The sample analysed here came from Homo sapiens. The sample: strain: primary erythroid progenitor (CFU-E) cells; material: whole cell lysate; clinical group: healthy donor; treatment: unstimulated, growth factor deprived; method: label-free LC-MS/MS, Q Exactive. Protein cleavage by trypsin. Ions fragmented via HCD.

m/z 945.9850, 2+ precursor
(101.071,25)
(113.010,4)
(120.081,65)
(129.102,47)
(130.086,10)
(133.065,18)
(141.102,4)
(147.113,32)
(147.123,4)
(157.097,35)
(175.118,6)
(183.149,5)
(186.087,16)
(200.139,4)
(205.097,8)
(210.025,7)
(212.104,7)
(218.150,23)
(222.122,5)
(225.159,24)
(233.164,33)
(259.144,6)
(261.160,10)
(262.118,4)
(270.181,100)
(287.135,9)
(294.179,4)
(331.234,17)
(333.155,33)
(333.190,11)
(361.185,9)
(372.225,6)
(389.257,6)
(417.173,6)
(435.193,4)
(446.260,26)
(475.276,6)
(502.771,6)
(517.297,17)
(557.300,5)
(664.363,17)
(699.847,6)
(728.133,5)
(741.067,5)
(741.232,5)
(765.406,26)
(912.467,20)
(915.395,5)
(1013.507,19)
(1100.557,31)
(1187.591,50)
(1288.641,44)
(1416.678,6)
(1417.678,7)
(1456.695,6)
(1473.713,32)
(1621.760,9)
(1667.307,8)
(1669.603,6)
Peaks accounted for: y1 = 147.113; y2 = 218.150; y3 = 331.234; y4 = 446.260; y5 = 517.297; y6 = 664.363; y7 = 765.406; y10 = 1100.557; y11 = 1187.591; y12 = 1288.641; y14 = 1473.713; b2 = 157.097; b3 = 270.181; y1-NH3 = 130.086; y2-H2O = 200.139; y13-H2O²⁺ = 699.847; y14-NH3 = 1456.695; a2 = 129.102; int GQ = 186.087; int FG = 205.097; int IF-CO = 233.164; int IF = 261.160; int GQT = 287.135; int FGQ = 333.155; immonium Q = 101.071; immonium F = 120.081
Assignment: GVIFGQTSSTFTFADLAK as its M+1 isotope, probability 90%
Calculated monoisotopic mass: 1888.9571 Da; Explained intensity: 74%; Protein's organism: Homo sapiens; Neutral mass: 1889.955 Da (M+1 peak); Residues the ladder does not order: G1-V2, G5-Q6, S9-F11